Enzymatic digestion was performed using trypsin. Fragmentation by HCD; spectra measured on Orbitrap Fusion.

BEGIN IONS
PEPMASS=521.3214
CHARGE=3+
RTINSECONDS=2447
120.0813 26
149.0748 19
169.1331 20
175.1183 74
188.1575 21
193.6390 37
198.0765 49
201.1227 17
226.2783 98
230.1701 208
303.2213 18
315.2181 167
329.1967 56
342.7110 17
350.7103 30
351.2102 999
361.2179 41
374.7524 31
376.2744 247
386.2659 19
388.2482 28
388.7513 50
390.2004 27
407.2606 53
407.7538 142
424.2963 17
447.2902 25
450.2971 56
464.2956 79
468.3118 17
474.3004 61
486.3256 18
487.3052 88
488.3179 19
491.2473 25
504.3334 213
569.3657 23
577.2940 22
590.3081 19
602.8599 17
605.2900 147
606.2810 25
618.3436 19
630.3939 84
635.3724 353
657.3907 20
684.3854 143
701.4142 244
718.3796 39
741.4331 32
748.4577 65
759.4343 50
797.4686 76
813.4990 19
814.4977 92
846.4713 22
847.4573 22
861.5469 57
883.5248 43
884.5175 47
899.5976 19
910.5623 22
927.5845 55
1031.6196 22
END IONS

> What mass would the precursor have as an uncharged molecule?
Applying (m/z − 1.00728) × 3 yields 1560.942 Da.

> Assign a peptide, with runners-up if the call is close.
(tmt)-RVTDIIMQK(tmt) [0.99]

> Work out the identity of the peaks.
193.6390 [b1²⁺]; 201.1227 [VT internal]; 230.1701 [whole tag]; 351.2102 [b4²⁺]; 376.2744 [y1]; 386.2659 [b1]; 407.7538 [b5²⁺]; 464.2956 [b6²⁺]; 468.3118 [b2-NH3]; 486.3256 [y2-H2O]; 487.3052 [y2-NH3]; 504.3334 [y2]; 569.3657 [b3-NH3]; 618.3436 [y3-NH3]; 635.3724 [y3]; 684.3854 [b4-NH3]; 701.4142 [b4]; 748.4577 [y4]; 797.4686 [b5-NH3]; 814.4977 [b5]; 861.5469 [y5]; 910.5623 [b6-NH3]; 927.5845 [b6]

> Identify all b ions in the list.
b1, b4, b5 and b6.

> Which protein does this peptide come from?
Kinesin-like protein KIF21A (KIF21A, Q7Z4S6), residues 929 to 937.

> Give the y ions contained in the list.
y1, y2, y3, y4 and y5.

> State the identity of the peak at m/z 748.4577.
The ion y4 accounts for m/z 748.4577: the last 4 residues (IMQK), charge 1+.